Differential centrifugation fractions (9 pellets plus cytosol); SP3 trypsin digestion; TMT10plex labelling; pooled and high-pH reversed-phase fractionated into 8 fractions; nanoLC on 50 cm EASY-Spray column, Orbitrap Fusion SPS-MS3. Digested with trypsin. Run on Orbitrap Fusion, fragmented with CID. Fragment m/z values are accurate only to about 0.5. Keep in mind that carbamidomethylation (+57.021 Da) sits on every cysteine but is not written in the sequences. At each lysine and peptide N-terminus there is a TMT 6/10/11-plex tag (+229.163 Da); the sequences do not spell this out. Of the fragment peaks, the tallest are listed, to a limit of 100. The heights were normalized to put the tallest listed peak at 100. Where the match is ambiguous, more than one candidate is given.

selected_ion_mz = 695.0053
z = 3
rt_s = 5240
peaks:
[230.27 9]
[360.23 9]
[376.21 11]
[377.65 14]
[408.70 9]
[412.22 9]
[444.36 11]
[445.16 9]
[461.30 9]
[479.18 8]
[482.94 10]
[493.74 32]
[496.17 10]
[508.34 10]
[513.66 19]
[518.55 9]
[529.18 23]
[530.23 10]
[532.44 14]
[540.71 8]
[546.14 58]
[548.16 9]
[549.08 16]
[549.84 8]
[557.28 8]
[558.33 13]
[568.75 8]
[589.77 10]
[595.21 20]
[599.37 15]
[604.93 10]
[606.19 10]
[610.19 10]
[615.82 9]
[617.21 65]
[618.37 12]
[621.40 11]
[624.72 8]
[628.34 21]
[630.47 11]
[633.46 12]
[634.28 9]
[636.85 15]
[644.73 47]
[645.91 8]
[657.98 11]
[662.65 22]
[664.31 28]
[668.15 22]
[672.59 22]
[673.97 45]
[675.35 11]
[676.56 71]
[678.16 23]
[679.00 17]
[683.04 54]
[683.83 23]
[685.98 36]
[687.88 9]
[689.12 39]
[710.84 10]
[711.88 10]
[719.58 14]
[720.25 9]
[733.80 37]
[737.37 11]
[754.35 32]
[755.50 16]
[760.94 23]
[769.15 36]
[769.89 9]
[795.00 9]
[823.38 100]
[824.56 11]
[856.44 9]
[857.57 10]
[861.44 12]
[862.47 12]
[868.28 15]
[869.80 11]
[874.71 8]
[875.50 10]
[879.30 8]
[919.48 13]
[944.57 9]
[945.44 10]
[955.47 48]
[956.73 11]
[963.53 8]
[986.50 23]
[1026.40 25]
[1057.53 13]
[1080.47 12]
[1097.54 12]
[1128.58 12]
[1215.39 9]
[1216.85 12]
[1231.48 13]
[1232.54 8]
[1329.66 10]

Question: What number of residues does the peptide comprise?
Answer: Residues: 16.

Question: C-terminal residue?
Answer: R = arginine.

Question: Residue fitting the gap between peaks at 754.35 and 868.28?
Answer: The residue mass of asparagine (N) is 114.04, which matches the gap of 113.93.

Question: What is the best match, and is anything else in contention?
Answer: DYPAFYAASNHAWNAR (high, 99%)

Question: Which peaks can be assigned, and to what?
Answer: y3 360.23; y13^3 or b6^2 493.74; b2 508.34; y9^2 513.66; y4 546.14; y5-H2O or b9-H2O^2 599.37; y5 617.21; y5 13C 618.37; b4 676.56; prec-H2O^3 689.12; b11^2 733.80; y6 754.35; y6 13C 755.50; b12^2 769.15; b5 823.38; b5 13C 824.56; y7 868.28; y15^2 869.80; b14^2 919.48; y8 955.47; b6 986.50; y9 1026.40; b7 1057.53; y10 1097.54; b8 1128.58; b10 1329.66